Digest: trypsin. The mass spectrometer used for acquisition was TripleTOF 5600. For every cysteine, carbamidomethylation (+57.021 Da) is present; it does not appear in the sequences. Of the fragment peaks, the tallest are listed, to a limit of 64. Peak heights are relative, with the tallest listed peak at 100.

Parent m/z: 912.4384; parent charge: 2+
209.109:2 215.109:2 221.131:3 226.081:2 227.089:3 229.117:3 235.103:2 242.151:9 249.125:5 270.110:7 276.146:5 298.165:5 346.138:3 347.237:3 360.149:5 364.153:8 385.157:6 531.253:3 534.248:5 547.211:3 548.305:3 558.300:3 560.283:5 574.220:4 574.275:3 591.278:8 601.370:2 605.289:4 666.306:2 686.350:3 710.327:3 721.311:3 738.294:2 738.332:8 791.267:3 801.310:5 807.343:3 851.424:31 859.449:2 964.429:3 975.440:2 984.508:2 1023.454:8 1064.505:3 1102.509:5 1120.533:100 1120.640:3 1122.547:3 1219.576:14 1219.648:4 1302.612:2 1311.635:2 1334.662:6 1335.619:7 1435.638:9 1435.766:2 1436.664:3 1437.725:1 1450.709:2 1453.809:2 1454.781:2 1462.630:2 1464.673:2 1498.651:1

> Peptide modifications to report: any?
Modifications to report: none.

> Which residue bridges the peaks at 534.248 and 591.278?
The interval measures 57.030 and matches glycine (G), residue mass 57.021.

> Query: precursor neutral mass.
Using (m/z − 1.00728) × 2, the mass is 1822.862 Da.

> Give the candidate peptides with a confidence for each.
1) LQFTDVPGDIFGAQCR, very high

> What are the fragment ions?
229.117 → internal-DI
242.151 → b2
249.125 → internal-FT
270.110 → internal-PGD
346.138 → internal-FTD-18
364.153 → internal-FTD
534.248 → y4
591.278 → y5
605.289 → b5
686.350 → b6-18
721.311 → y6-17
738.332 → y6
851.424 → y7
1023.454 → y9
1102.509 → y10-18
1120.533 → y10
1219.576 → y11
1435.638 → y13

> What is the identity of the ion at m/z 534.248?
The peak at m/z 534.248 is the ion y4, which here means the last 4 residues (AQCR), charge 1+.

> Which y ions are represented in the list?
y4, y5, y6, y7, y9, y10, y11 and y13.

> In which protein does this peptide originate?
Glucose-6-phosphate 1-dehydrogenase (g6pd, A0A8C7QQ44), residues 418 to 433; the same sequence is also encoded elsewhere (other genes: 3).